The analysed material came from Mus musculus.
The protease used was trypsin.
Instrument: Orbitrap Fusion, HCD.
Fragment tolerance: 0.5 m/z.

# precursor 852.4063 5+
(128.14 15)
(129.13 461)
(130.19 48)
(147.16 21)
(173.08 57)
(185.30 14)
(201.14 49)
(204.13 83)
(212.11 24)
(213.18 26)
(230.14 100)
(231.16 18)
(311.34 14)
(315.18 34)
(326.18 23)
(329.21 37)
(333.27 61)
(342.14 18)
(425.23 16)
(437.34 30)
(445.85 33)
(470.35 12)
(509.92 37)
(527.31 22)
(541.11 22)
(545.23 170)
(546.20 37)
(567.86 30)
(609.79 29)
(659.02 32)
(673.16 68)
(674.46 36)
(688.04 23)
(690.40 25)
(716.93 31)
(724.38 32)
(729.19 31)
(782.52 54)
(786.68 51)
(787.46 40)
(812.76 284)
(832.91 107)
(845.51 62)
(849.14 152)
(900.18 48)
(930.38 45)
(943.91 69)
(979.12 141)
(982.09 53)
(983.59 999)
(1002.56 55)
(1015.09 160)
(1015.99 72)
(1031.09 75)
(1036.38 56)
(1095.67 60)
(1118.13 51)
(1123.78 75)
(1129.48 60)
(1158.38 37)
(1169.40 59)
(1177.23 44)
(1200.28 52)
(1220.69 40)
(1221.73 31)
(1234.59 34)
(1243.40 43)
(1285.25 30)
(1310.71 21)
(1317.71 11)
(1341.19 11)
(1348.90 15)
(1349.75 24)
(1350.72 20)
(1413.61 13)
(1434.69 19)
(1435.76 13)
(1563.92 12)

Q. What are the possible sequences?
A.
1. VTKPDLVHQEAVDKEESYESSGEHESLTMESLKPDEGK, 99%

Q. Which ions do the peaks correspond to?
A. 129.13 [y1-18] | 147.16 [y1] | 173.08 [a2] | 201.14 [b2] | 204.13 [y2] | 315.18 [y3-18] | 329.21 [b3] | 333.27 [y3] | 445.85 [b8(2+)] | 509.92 [b9(2+)] | 527.31 [y5-18] | 541.11 [b5] | 545.23 [y5] | 546.20 [y5 13C] | 609.79 [b11(2+)] | 674.46 [y12(2+)] | 716.93 [b13(2+)] | 782.52 [y14(2+)] | 845.51 [b15(2+)] | 849.14 [precursor-18(5+)] | 943.91 [y17(2+)] | 1002.56 [y9] | 1031.09 [y19(2+)] | 1095.67 [y20(2+)] | 1177.23 [y21(2+)] | 1220.69 [y22(2+)] | 1234.59 [y11] | 1285.25 [y23(2+)] | 1317.71 [b12] | 1349.75 [y24(2+)] | 1434.69 [y13] | 1435.76 [y13 13C]

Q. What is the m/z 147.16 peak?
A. Ion: y1. m/z: 147.16. Corresponds to the last residue (K), charge 1+.

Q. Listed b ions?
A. b2, b3, b5, b8, b9, b11, b12, b13 and b15.

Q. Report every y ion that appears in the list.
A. y1, y2, y3, y5, y9, y11, y12, y13, y14, y17, y19, y20, y21, y22, y23 and y24.

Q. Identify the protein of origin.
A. Microtubule-associated protein 2 (Map2, P20357), residues 1120 to 1157.